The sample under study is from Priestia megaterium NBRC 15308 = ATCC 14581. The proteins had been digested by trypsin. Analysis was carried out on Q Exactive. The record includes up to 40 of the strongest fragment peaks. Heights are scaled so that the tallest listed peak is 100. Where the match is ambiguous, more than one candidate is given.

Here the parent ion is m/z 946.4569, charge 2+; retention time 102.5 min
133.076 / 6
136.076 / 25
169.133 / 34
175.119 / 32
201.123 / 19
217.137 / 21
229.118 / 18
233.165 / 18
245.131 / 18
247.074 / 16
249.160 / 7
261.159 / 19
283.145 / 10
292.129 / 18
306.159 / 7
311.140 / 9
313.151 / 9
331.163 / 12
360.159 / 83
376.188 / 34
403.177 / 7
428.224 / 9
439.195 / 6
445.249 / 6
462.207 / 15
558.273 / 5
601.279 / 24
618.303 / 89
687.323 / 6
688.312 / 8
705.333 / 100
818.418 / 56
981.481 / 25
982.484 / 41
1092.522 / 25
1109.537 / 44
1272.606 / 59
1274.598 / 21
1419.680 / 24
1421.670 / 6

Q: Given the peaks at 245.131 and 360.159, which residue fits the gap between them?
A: Gap: 115.028 | Match: aspartate (D) | Residue mass: 115.027

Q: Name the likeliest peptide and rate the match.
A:
  LMDLFYQYLSPTNMR: 0.99

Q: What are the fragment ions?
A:
mz,ion
136.08,immonium Y
175.12,y1
201.12,LS internal
217.14,a2
229.12,DL internal
233.17,LF-CO internal
245.13,b2
247.07,MD internal
261.16,LF internal
283.15,FY-CO internal
292.13,YQ internal
306.16,y2
311.14,FY internal
313.15,PTN internal
360.16,b3
376.19,DLF internal
403.18,y3-NH3
439.20,FYQ internal
601.28,y5-NH3
618.30,y5
687.32,y6-H2O
688.31,y6-NH3
705.33,y6
818.42,y7
981.48,y8
1092.52,y9-NH3
1109.54,y9
1272.61,y10
1419.68,y11

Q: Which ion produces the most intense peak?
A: m/z 705.333 corresponds to y6, i.e. the last 6 residues (SPTNMR), charge 1+.

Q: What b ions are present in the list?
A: b2 and b3.